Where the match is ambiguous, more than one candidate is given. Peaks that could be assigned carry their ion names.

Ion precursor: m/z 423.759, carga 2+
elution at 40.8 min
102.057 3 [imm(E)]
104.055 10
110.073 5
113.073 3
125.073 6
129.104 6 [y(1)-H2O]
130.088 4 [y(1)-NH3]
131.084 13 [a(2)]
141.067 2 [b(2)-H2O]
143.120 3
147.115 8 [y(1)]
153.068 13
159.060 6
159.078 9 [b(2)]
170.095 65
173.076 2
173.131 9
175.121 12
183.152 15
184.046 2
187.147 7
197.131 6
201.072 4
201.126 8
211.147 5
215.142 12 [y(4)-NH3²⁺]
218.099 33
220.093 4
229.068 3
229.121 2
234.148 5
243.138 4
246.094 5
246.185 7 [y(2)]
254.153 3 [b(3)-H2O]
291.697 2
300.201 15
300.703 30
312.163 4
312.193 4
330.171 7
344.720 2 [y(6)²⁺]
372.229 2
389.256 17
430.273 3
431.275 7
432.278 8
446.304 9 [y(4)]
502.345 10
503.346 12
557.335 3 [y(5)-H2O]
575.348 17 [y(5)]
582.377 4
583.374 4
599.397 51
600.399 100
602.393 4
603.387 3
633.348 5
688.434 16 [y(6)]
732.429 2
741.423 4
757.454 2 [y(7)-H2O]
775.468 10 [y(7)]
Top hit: ASLESIVK (0.90)
Molecular formula: C37H67N9O13; Theoretical neutral mass: 845.4858 Da; Backbone bonds with an ion: 6 of 7; Order not fixed by the main ion series: S5-I6

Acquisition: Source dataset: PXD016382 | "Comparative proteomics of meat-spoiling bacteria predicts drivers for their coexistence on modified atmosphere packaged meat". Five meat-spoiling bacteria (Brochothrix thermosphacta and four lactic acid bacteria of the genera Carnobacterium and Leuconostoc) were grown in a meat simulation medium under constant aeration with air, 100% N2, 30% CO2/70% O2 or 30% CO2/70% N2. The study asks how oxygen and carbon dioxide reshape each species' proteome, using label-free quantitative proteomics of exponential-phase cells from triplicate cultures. Sample conditions: material: bacterial cells; medium: meat simulation medium; time: exponential growth phase. Peptides were generated by digestion with trypsin. The measurements used Q Exactive HF-X as the mass spectrometer and HCD for fragmentation.